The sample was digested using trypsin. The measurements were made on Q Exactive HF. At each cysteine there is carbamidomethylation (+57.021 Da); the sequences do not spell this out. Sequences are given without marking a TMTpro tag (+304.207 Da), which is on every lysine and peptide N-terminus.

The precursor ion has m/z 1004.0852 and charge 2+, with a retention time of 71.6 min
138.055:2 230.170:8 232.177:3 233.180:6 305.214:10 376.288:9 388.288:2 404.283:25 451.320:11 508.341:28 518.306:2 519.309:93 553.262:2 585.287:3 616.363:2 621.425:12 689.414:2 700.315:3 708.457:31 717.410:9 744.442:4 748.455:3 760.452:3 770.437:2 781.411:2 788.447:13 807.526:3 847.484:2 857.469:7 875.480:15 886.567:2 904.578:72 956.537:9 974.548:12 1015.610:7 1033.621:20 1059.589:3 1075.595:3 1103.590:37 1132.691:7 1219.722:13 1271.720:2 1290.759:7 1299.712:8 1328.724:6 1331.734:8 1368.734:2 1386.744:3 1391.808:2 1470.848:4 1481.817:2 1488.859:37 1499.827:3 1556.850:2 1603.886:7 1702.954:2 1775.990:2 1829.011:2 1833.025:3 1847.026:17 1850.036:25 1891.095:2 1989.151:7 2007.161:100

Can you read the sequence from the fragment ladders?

Precursor neutral mass is 2006.156 Da (m/z 1004.0852, charge state 2+).

The y ladder begins at 19.018 (water plus a proton) and is read from the C-terminus:
y1 451.320: +432.302 = K(+304.21)
y2 508.341: +57.021 = G
y3 621.425: +113.084 = L/I
y4 708.457: +87.032 = S
y5 807.526: +99.069 = V
y6 904.578: +97.052 = P
y7 1033.621: +129.043 = E
y8 1132.691: +99.070 = V
y9 1219.722: +87.031 = S
y10 1290.759: +71.037 = A
y11 1391.808: +101.049 = T
y12 1488.859: +97.051 = P
y13 1603.886: +115.027 = D
Subtract the last y ion from the whole peptide (MH+): 403.28 = V with the terminal +304.21

b series read N-terminus first; origin at a proton (1.007):
b1 404.283: +403.276 = V with the terminal +304.21
b2 519.309: +115.026 = D
b3 616.363: +97.054 = P
b4 717.410: +101.047 = T
b5 788.447: +71.037 = A
b6 875.480: +87.033 = S
b7 974.548: +99.068 = V
b8 1103.590: +129.042 = E
b10 1299.712: +196.122 = a gap that may be P + V (this step gives no order)
b11 1386.744: +87.032 = S
b12 1499.827: +113.083 = L/I
b13 1556.850: +57.023 = G
Spacing between the final b ion and MH+ minus water: 432.30 = K(+304.21)

We match the spectrum to VDPTASVEPVSLGK, calculated mass 2006.155 Da. Telling L from I takes more than these masses.

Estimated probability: 99%
Annotated peaks:
305.214: cleaved tag
376.288: a1
404.283: b1
451.320: y1
508.341: y2
519.309: b2
585.287: internal PTASVE
616.363: b3
621.425: y3
689.414: a4
708.457: y4
717.410: b4
760.452: a5
770.437: b5-H2O
788.447: b5
807.526: y5
847.484: a6
857.469: b6-H2O
875.480: b6
886.567: y6-H2O
904.578: y6
956.537: b7-H2O
974.548: b7
1015.610: y7-H2O
1033.621: y7
1075.595: a8
1103.590: b8
1132.691: y8
1219.722: y9
1271.720: a10
1290.759: y10
1299.712: b10
1368.734: b11-H2O
1386.744: b11
1391.808: y11
1470.848: y12-H2O
1481.817: b12-H2O
1488.859: y12
1499.827: b12
1556.850: b13
1603.886: y13
2007.161: precursor